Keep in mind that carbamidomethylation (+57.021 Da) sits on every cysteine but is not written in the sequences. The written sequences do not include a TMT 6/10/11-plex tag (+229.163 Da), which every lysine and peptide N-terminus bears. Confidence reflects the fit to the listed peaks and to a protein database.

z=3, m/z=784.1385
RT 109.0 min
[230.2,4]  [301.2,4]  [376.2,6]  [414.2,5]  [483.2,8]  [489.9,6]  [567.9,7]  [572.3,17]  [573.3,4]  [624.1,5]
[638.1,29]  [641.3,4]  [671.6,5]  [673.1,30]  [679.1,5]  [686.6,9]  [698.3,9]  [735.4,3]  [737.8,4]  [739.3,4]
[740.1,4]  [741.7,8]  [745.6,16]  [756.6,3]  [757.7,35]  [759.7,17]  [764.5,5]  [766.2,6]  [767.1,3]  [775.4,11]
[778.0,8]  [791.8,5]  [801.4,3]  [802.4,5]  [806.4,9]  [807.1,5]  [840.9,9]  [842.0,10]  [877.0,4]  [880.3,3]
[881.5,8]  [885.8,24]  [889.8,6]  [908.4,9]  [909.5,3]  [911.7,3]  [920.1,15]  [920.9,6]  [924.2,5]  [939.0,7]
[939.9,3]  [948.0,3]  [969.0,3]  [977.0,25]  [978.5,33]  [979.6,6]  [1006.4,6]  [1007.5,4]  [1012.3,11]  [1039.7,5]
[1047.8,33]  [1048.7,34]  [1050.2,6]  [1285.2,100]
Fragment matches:
- 376.2: y1
- 572.3: y3
- 881.5: y6
- 978.5: y7
- 567.9: y8 2+
- 673.1: y10 2+
- 806.4: y13 2+
- 842.0: y14 2+
- 885.8: y15 2+
- 969.0: y16 2+
- 301.2: b1
- 414.2: b2
- 739.3: b5
- 1006.4: b8
- 920.1: y16-H3PO4 2+
- 977.0: y17-H3PO4 2+
- 483.2: b3-H3PO4
- 641.3: b5-H3PO4
- 698.3: b6-H3PO4
- 908.4: b8-H3PO4
- 638.1: b11-H3PO4 2+
- 686.6: b12-H3PO4 2+ or b11 2+
- 840.9: b15-H3PO4 2+ or b14 2+
- 573.3: y3 13C
- 909.5: b8-H3PO4 13C
- 979.6: y7 13C
- 1007.5: b8 13C
Top hit: ALS[Phospho]SAGPIPIRPPIVPVK
ID confidence: 0.70
Other possibilities: ALSS[Phospho]AGPIPIRPPIVPVK, 0.25
Same sequence; the site is what is uncertain.
From protein: Protein MTSS 2 (MTSS2, Q765P7) | Precursor neutral mass: 2349.394 Da

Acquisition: Source species: Homo sapiens. Conditions of this sample: strain: HEK293T; material: cells; extract: phosphopeptide enrichment (Fe-NTA); fraction: 1. Cleavage enzyme: trypsin. MS instrument: Orbitrap Fusion Lumos | fragmentation: CID. Expect fragment mass errors of up to 0.5 m/z.